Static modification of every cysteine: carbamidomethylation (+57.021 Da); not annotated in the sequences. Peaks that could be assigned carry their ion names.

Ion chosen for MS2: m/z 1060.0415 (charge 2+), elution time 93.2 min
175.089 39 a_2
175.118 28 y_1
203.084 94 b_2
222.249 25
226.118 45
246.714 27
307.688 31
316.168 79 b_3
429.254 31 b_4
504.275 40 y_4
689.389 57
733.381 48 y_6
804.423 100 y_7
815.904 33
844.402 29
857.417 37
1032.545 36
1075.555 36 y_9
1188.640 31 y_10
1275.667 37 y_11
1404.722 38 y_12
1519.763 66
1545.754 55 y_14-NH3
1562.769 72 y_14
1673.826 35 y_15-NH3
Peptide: AMLLQGTESLNR[Deamidated]ATQSIER
Chance of being right: 99%
Also possible: none close
Mods: citrullination on R12 | Precursor mass error: -2.6 ppm | Source protein: Vesicle transport through interaction with t-SNAREs homolog 1B (VTI1B, Q9UEU0) | Location: 130-148 | Measured neutral mass: 2118.068 Da | Residues whose order the peaks leave open: A1-M2, G6-T7, N11-R12, T14-Q15, S16-E18

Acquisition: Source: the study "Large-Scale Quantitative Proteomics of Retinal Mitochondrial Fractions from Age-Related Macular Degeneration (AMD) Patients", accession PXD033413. Sample: Homo sapiens. Sample details: material: retinal pigment epithelium, organelle-enriched fraction; clinical group: early AMD (Minnesota Grading System stage 2). Proteins were subjected to digestion with trypsin. Measurements were performed with Orbitrap Fusion Lumos as the instrument.